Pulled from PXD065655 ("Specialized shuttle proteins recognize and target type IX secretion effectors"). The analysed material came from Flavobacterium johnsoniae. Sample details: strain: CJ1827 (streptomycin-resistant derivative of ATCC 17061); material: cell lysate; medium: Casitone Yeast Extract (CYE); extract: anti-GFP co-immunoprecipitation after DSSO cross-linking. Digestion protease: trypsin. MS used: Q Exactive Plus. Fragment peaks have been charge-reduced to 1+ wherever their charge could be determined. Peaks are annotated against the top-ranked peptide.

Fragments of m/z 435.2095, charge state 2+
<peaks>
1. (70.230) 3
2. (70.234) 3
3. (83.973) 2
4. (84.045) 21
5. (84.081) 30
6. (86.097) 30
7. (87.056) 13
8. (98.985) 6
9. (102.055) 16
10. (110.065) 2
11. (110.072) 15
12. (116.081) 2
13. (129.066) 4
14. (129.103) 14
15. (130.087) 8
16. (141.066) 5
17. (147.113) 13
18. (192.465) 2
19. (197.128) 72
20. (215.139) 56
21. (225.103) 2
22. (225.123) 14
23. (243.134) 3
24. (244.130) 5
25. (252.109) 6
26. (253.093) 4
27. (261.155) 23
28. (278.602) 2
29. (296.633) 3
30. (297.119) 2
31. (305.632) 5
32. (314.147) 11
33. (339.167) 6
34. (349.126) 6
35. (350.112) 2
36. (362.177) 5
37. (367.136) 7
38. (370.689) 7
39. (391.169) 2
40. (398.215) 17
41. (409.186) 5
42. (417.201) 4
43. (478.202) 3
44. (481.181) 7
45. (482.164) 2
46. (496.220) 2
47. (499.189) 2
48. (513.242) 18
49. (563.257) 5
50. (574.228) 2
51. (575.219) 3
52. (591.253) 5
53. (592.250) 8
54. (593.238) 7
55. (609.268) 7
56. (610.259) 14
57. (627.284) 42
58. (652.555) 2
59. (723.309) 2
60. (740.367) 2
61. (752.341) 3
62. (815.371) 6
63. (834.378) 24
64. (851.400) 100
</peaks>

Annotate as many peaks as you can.
84.05 E-H2O immonium, 84.08 K-NH3 immonium, 86.10 L/I immonium, 87.06 N immonium, 102.06 a1, 110.07 H immonium, 129.10 y1-H2O, 130.09 y1-NH3, 147.11 y1, 215.14 a2, 225.12 b2-H2O, 243.13 b2, 244.13 y2-NH3, 252.11 int(HN), 253.09 int(DH), 261.16 y2, 305.63 y5-NH3^2, 314.15 y5^2, 339.17 b3-H2O, 362.18 y6-NH3^2, 367.14 int(NDH), 370.69 y6^2, 398.22 y3, 481.18 int(NDHN), 496.22 y4-NH3, 513.24 y4, 591.25 b5-H2O, 609.27 b5, 610.26 y5-NH3, 627.28 y5, 723.31 b6, 740.37 y6

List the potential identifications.
ELNDHNK [confident, 99%]

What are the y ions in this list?
y1, y2, y3, y4, y5 and y6.